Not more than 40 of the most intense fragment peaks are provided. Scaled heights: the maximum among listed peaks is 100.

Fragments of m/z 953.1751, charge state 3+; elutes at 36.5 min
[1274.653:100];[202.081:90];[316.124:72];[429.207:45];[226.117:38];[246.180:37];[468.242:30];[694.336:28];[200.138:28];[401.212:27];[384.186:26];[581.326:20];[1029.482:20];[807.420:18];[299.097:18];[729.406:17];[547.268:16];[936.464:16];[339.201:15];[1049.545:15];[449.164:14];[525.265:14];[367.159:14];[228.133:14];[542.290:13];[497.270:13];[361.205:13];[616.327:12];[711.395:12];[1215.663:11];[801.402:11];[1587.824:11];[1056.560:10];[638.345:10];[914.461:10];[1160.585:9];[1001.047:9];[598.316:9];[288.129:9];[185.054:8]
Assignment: SNNILLSDKATINAKPQLEIFADDVK - 0.99
Modifications: none | Molecular formula: C126H209N33O42 | Measured neutral mass: 2856.503 Da | Residues whose order the peaks leave open: S1-N2, L6-D8, K9-A10, T11-I12, N13-K15, P16-Q17, A22-D23, V25-K26
Peak annotations:
* 246.180 = y2
* 361.205 = y3
* 547.268 = y5
* 694.336 = y6
* 807.420 = y7
* 936.464 = y8
* 1049.545 = y9
* 1274.653 = y11
* 1587.824 = y14
* 1001.047 = y18++
* 202.081 = b2
* 316.124 = b3
* 429.207 = b4
* 542.290 = b5
* 1056.560 = b10
* 1160.585 = y10-NH3
* 185.054 = b2-NH3
* 299.097 = b3-NH3
* 525.265 = b5-NH3
* 638.345 = b6-NH3
* 288.129 = a3
* 401.212 = a4
* 200.138 = int. KA
* 226.117 = int. PQ
* 228.133 = int. NI
* 339.201 = int. PQL
* 449.164 = int. FADD
* 468.242 = int. PQLE
* 581.326 = int. PQLEI

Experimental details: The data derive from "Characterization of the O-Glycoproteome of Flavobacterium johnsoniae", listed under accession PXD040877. The sample was prepared from Flavobacterium johnsoniae UW101. Conditions of this sample: strain: UW101; material: soluble fraction; extract: SDS-PAGE gel bands, trypsin digest. Protein cleavage by trypsin. Instrument used: Orbitrap Fusion Lumos.